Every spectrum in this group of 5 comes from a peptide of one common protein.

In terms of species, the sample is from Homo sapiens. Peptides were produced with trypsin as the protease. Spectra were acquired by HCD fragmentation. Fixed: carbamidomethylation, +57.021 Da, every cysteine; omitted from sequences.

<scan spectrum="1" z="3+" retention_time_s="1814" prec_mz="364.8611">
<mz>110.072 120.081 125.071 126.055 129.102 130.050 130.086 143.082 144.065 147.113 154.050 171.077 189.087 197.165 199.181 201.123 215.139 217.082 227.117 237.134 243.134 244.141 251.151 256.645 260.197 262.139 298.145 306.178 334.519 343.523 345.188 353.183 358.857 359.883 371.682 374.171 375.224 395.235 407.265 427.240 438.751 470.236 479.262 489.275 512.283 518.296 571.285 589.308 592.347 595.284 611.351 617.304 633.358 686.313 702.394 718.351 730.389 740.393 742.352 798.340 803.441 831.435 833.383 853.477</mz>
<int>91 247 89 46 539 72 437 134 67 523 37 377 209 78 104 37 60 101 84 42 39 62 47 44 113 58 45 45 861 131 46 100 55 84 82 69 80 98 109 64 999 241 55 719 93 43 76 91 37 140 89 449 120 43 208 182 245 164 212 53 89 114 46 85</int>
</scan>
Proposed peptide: N[Deamidated]TSRPEFIK
Reliability: firm
Interpreted peaks:
147.113: y1
260.197: y2
407.265: y3
633.358: y5
395.235: y6^2
438.751: y7^2
489.275: y8^2
217.082: b2
686.313: b6
833.383: b7
129.102: y1-H2O
130.086: y1-NH3
518.296: y4-H2O
189.087: a2
358.857: prec-H2O^3
345.188: int. TSR
374.171: int. PEF
470.236: int. SRPE
120.081: F immonium

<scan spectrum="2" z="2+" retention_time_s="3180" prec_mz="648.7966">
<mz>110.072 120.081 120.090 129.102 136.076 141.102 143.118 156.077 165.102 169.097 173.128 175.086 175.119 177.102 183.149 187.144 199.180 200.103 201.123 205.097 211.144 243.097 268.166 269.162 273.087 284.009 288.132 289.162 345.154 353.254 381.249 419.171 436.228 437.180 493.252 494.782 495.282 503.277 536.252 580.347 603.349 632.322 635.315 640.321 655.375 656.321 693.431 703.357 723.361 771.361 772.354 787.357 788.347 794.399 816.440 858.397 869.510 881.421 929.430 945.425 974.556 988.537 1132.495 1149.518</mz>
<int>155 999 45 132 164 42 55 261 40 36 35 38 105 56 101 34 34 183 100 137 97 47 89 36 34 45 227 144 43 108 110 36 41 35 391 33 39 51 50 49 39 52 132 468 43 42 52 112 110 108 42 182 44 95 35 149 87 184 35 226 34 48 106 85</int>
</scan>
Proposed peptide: FGFSAM[Oxidation]FGFGGR
Reliability: firm
Interpreted peaks:
175.119: y1
289.162: y3
436.228: y4
493.252: y5
640.321: y6
787.357: y7
858.397: y8
945.425: y9
1149.518: y11
205.097: b2
723.361: y7-CH4SO
794.399: y8-CH4SO
1132.495: y11-NH3
177.102: a2
120.081: F immonium

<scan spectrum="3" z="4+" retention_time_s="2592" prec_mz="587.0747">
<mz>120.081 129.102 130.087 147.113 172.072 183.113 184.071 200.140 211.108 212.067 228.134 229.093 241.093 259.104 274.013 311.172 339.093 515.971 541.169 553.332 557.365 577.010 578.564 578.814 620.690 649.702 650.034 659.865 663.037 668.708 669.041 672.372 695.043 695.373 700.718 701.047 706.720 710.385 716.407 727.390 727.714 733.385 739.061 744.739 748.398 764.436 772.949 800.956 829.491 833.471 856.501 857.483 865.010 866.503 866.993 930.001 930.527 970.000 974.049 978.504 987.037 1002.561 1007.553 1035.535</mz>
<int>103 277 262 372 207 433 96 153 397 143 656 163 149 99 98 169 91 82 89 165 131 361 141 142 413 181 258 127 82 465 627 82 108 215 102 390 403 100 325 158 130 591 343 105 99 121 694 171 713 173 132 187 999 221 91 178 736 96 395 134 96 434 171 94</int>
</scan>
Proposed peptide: LNNGSMALIIARNTSRPEFIK
Reliability: firm
Interpreted peaks:
147.113: y1
659.865: y11^2
716.407: y12^2
772.949: y13^2
829.491: y14^2
553.332: y14^3
865.010: y15^2
577.010: y15^3
930.527: y16^2
620.690: y16^3
974.049: y17^2
649.702: y17^3
1002.561: y18^2
668.708: y18^3
706.720: y19^3
744.739: y20^3
228.134: b2
129.102: y1-H2O
130.087: y1-NH3
764.436: y13-NH3^2
856.501: y15-NH3^2
211.108: b2-NH3
200.140: a2
172.072: int. NG
229.093: int. NN
241.093: int. NGS-H2O
259.104: int. NGS
120.081: F immonium
650.034: y17^3 iso1
669.041: y18^3 iso1

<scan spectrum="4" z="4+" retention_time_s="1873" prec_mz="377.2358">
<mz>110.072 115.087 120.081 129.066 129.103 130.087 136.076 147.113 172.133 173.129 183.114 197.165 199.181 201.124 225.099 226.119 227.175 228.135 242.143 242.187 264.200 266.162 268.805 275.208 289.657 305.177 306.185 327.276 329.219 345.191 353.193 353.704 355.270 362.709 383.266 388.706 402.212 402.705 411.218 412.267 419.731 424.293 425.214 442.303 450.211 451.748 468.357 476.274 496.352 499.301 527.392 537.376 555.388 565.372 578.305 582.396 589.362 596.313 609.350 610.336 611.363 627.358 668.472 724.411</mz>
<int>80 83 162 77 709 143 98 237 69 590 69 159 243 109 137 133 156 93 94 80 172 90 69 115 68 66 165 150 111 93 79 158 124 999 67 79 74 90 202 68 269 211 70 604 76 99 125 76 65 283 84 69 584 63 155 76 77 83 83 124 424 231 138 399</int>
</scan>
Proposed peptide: SLKILLNPQSHKK
Reliability: firm
Interpreted peaks:
147.113: y1
275.208: y2
412.267: y3
499.301: y4
627.358: y5
724.411: y6
362.709: y6^2
242.143: y6^3
419.731: y7^2
476.274: y8^2
589.362: y10^2
201.124: b2
329.219: b3
442.303: b4
555.388: b5
668.472: b6
129.103: y1-H2O
130.087: y1-NH3
609.350: y5-H2O
610.336: y5-NH3
305.177: y5-H2O^2
353.704: y6-H2O^2
411.218: y7-NH3^2
183.114: b2-H2O
424.293: b4-H2O
537.376: b5-H2O
173.129: a2
527.392: a5
199.181: int. IL-CO
225.099: int. SH
226.119: int. PQ
227.175: int. IL
228.135: int. LN
242.187: int. LK
266.162: int. HK
353.193: int. SHK
355.270: int. LKI
450.211: int. PQSH
468.357: int. LKIL
578.305: int. PQSHK
110.072: H immonium

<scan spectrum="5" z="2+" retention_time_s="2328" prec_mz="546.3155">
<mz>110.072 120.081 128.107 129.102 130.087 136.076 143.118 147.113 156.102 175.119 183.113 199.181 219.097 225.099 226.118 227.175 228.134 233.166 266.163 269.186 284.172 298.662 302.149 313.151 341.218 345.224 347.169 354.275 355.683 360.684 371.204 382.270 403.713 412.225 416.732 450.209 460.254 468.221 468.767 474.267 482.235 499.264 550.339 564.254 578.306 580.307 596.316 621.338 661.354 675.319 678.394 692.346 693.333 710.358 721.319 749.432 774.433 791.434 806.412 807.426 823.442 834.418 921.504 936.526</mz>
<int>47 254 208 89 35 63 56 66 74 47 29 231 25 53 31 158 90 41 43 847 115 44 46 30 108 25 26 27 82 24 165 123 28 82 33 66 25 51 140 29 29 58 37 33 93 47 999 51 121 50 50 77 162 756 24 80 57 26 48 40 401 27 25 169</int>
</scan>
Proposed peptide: [Acetyl]-ILLNPQSHK
Reliability: firm
Interpreted peaks:
147.113: y1
284.172: y2
371.204: y3
499.264: y4
596.316: y5
298.662: y5^2
710.358: y6
355.683: y6^2
823.442: y7
412.225: y7^2
936.526: y8
468.767: y8^2
156.102: b1
269.186: b2
382.270: b3
129.102: y1-H2O
130.087: y1-NH3
266.163: y2-H2O
482.235: y4-NH3
578.306: y5-H2O
692.346: y6-H2O
693.333: y6-NH3
347.169: y6-NH3^2
806.412: y7-NH3
403.713: y7-NH3^2
460.254: y8-NH3^2
791.434: b7-NH3
128.107: a1
354.275: a3
199.181: int. LL-CO
225.099: int. SH
226.118: int. PQ
227.175: int. LL
228.134: int. LN
313.151: int. PQS
341.218: int. LLN
450.209: int. PQSH
110.072: H immonium

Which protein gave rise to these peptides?
Ceramide kinase-like protein (CERKL, Q49MI3).

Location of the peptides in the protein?
SLKILLNPQSHKK (168-180), ILLNPQSHK (171-179), FGFSAMFGFGGR (344-355), LNNGSMALIIARNTSRPEFIK (450-470), NTSRPEFIK (462-470).

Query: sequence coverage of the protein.
covered=46; length=558 residues; coverage=8%